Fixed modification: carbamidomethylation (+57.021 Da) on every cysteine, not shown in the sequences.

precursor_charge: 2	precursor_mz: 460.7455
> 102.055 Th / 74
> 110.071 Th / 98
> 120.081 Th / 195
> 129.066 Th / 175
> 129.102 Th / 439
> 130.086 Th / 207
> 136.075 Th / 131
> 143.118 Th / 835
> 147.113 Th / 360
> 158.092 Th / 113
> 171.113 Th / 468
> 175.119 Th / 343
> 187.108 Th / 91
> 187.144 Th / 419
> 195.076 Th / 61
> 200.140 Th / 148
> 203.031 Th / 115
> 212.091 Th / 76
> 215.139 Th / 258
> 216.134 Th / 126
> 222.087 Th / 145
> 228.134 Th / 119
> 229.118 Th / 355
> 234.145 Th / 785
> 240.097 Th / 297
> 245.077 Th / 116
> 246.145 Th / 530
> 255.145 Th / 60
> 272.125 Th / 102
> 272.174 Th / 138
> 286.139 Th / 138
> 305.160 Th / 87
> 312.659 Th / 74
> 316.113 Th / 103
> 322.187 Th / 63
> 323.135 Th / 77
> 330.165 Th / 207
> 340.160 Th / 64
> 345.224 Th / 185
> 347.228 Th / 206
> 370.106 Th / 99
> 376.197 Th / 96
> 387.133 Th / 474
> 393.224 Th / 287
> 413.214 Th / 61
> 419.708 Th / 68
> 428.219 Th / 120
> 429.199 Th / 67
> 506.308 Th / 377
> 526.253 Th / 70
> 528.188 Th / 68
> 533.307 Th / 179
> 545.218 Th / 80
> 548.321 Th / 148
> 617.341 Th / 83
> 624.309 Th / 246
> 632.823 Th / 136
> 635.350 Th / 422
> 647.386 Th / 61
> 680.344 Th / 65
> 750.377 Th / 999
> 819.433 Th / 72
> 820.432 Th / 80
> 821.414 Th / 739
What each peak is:
* 750.38 = y6
* 143.12 = a2
* 821.41 = y7
* 171.11 = b2
* 635.35 = y5
* 506.31 = y4
* 175.12 = y1
* 393.22 = y3
* 120.08 = F immonium
* 286.14 = b3
* 158.09 = y1-NH3
* 316.11 = int(ADE)
* 376.20 = y3-NH3
* 305.16 = y2-NH3
* 617.34 = y5-H2O
* 102.06 = E immonium
* 429.20 = int(ADEI)
* 322.19 = y2
Sequences that fit:
1. VADEIAFR (prob. 99%)
Chemical formula: C41H65N11O13; Theoretical neutral mass: 919.4763 Da; Precursor error: +0.1 ppm; From protein: Phosphorylated adapter RNA export protein (Phax, Q9JJT9); Protein positions: 221-228; Protein's organism: Mus musculus

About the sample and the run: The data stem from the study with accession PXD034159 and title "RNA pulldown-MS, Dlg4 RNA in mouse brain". The sample comes from Mus musculus. Recorded for this sample: material: brain lysate; extract: RNA pulldown eluate (biotin elution). The proteins had been digested by trypsin. Measurements were performed with Q Exactive HF as the instrument.